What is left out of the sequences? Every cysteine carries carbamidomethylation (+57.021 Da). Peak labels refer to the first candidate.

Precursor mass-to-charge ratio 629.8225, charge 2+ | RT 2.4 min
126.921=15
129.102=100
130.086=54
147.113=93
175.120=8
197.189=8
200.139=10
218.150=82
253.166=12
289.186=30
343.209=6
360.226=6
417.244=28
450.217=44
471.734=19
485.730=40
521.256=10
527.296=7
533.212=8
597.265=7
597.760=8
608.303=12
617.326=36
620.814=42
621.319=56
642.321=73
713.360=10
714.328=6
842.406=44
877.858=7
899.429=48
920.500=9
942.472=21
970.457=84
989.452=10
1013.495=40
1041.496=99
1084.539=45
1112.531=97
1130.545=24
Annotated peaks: 129.102 [y1-H2O]; 130.086 [y1-NH3]; 147.113 [y1]; 200.139 [y2-H2O]; 218.150 [y2]; 253.166 [b2-NH3]; 289.186 [y3]; 360.226 [y4]; 417.244 [y5]; 450.217 [b8(2+)]; 485.730 [b9(2+)]; 521.256 [b10(2+)]; 527.296 [b4]; 617.326 [y7]; 620.814 [precursor-H2O(2+)]; 621.319 [precursor-NH3(2+)]; 642.321 [b5]; 713.360 [b6]; 842.406 [b7]; 899.429 [b8]; 970.457 [b9]; 989.452 [y10]; 1013.495 [a10]; 1041.496 [b10]; 1084.539 [a11]; 1112.531 [b11]
Ranking:
1. LRQEDAEGAAAK (0.99)
Modifications: none; Error: -0.7 ppm; Observed mass: 1257.630 Da

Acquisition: Proteolytic enzyme: trypsin. Fragmentation used: HCD.